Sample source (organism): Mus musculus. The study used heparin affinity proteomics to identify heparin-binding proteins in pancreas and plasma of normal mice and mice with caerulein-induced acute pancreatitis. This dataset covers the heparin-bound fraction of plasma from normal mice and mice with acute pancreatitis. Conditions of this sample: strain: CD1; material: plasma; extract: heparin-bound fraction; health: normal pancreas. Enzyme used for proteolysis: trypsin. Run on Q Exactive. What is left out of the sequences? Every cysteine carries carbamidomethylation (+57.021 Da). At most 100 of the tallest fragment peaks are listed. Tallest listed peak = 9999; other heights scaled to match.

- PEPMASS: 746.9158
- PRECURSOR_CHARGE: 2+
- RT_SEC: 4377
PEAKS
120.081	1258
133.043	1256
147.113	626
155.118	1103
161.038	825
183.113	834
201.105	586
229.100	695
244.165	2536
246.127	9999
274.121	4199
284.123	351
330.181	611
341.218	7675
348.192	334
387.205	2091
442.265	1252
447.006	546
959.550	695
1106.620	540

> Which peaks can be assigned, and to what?
m/z 120.081: imm. F
m/z 133.043: a(1)
m/z 147.113: y(1)
m/z 244.165: y(2)
m/z 246.127: a(2)
m/z 274.121: b(2)
m/z 330.181: int. LFS-H2O
m/z 341.218: y(3)
m/z 348.192: int. LFS
m/z 387.205: b(3)
m/z 442.265: y(4)
m/z 959.550: y(9)
m/z 1106.620: y(10)

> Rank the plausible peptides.
CLLFSFLAVTPPK
Confidence in the match: 99%

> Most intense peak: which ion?
m/z 246.127 is assigned as a(2), that is, the first 2 residues (CL), charge 1+, minus CO.

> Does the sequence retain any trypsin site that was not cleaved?
No, none.